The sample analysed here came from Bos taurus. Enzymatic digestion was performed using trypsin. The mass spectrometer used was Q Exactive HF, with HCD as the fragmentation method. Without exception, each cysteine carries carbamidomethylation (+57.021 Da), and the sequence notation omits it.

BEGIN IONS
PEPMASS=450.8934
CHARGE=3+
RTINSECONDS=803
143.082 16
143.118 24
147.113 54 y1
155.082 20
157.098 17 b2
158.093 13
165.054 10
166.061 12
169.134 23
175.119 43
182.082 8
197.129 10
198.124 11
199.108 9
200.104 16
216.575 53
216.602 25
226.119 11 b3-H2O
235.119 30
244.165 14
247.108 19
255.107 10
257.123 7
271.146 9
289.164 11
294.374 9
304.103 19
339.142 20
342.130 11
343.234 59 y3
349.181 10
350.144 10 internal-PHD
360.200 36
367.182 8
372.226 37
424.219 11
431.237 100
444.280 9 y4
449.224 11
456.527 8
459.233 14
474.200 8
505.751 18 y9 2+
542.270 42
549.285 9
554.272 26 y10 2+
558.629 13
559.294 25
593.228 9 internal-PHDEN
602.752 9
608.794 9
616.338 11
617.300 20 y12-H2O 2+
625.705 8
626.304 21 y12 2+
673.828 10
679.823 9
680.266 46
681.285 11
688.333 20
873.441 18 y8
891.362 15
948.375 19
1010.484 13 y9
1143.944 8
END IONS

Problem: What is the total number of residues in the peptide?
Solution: Residues: 13.

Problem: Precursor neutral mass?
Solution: The neutral mass is 1349.658 Da, from (m/z − 1.00728) × 3.

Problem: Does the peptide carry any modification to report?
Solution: Modifications to report: none.

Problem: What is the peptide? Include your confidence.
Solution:
  VGSPHDENATPVK [0.99]

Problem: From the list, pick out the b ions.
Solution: b2.

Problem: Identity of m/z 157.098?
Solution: The signal at m/z 157.098 corresponds to b2, namely the first 2 residues (VG), charge 1+.

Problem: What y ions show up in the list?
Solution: y1, y3, y4, y8, y9, y10 and y12.